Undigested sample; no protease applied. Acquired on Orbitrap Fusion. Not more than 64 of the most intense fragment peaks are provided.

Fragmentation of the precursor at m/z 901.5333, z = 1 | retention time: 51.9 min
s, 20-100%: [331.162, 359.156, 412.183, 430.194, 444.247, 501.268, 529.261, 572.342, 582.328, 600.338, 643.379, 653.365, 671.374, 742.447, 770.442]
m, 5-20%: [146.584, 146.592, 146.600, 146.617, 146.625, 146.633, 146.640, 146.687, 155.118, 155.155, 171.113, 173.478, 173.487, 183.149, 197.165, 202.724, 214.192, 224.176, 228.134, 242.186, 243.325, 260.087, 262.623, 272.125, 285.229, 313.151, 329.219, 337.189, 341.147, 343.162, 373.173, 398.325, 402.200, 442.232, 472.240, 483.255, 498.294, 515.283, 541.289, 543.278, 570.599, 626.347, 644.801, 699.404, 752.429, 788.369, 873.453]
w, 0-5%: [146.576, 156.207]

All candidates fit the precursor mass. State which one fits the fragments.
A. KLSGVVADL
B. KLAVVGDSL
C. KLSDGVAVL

Choose C, KLSDGVAVL. Matched b and y ion counts: 3 for A, 2 for B and 7 for C.

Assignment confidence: confident, 99%
Peaks accounted for:
- a2, 214.192
- int GVA, 228.134
- b2, 242.186
- int SDG, 260.087
- int DGV, 272.125
- b3, 329.219
- int DGVA, 343.162
- int SDGV, 359.156
- int LSDG, 373.173
- b4, 444.247
- b5-H2O, 483.255
- b5, 501.268
- a6, 572.342
- b6-H2O, 582.328
- b6, 600.338
- a7, 643.379
- b7-H2O, 653.365
- b7, 671.374
- a8, 742.447
- b8-H2O, 752.429
- b8, 770.442